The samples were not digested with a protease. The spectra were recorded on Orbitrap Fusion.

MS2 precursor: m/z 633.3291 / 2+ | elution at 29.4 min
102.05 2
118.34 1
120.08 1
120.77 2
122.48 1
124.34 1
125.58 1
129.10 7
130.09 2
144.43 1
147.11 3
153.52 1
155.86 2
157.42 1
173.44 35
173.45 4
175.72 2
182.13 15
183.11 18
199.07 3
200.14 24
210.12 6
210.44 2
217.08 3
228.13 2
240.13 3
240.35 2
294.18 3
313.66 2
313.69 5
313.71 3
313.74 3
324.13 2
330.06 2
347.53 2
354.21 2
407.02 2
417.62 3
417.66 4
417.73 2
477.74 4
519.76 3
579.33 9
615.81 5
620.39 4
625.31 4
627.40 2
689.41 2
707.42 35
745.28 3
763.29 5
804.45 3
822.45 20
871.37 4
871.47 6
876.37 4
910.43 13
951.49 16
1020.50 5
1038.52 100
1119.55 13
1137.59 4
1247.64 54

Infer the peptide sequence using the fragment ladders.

A precursor at m/z 633.3291 with charge 2+ means a neutral mass of 1264.644 Da.

y series (read from the C-terminus; start 19.018, water plus a proton):
y1 147.11: +128.09 = K
y2 294.18: +147.07 = F
y? 620.39: +326.21 = an unassigned stretch
y? 707.42: +87.03 = S
y? 822.45: +115.03 = D
y? 951.49: +129.04 = E
y? 1038.52: +87.03 = S
y? 1137.59: +99.07 = V
MH+ exceeds the last y ion by 128.06, corresponding to Q

Reading the b ions from the N-terminus, with a proton (1.007) as the start:
b2 228.13: +227.12 = a gap, perhaps A + R, or L/I + N, or Q + V
b? 1119.55: +891.42 = an unassigned stretch
MH+ less water exceeds the last b ion by 128.09, corresponding to K

Sequence with mass gaps: QVSEDS[326.21]FK.

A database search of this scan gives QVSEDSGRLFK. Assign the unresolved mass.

The gap of 326.21 is GRL, calculated 326.207.
The whole peptide comes to 1264.641 Da, against 1264.644 measured.

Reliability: 99%
Explained peaks: y1 147.11 | y2 294.18 | y5 620.39 | y6 707.42 | y6^2+ 354.21 | y7 822.45 | y8 951.49 | y9 1038.52 | y9^2+ 519.76 | y10 1137.59 | b2 228.13 | b10 1119.55 | y1-H2O 129.10 | y1-NH3 130.09 | y6-H2O 689.41 | y9-H2O 1020.50 | b2-H2O 210.12 | b9-H2O^2+ 477.74 | a2 200.14 | int. SE-H2O 199.07 | int. SE 217.08 | E immonium 102.05 | F immonium 120.08